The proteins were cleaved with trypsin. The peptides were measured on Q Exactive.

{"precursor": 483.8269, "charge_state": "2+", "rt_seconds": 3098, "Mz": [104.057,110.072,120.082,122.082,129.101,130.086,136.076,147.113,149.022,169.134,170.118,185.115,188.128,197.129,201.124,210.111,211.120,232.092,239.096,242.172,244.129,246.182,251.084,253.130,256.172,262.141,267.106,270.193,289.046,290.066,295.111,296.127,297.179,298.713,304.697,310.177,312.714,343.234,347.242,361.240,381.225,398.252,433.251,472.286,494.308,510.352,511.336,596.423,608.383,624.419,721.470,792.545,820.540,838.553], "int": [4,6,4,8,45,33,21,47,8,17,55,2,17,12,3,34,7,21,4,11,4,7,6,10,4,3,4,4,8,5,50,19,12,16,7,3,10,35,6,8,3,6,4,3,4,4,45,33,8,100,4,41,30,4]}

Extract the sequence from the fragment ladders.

Precursor m/z 483.8269, charge 2+, neutral mass 965.639 Da.

y ladder from the C-terminus, baseline water + proton = 19.018:
y1 147.113: +128.095 = K
y2 246.182: +99.069 = V
y3 343.234: +97.052 = P
Beyond the last y ion, up to the whole peptide (MH+): 623.41 = a stretch of undetermined residues

b-ion ladder, read starting at the N-terminus, from a single proton (1.007):
b2 270.193: +269.186 = a gap, perhaps L/I + R
b3 398.252: +128.059 = Q
b4 511.336: +113.084 = L/I
b5 624.419: +113.083 = L/I
b6 721.470: +97.051 = P
b7 820.540: +99.070 = V
Subtract the last b ion from the whole peptide (MH+, less water): 128.10 = K

Partial sequence: [gap 269.186]QLLPVK. Leu and Ile weigh the same, so both are written L.

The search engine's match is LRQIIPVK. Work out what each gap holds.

Gap 269.186 -> LR (269.185)
The peptide's calculated mass is 965.639 Da.

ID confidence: 99%
Marked peaks: {"147.113": "y1", "246.182": "y2", "343.234": "y3", "270.193": "b2", "398.252": "b3", "511.336": "b4", "256.172": "b4++", "624.419": "b5", "312.714": "b5++", "721.470": "b6", "361.240": "b6++", "820.540": "b7", "129.101": "y1-H2O", "130.086": "y1-NH3", "381.225": "b3-NH3", "494.308": "b4-NH3", "596.423": "a5", "792.545": "a7"}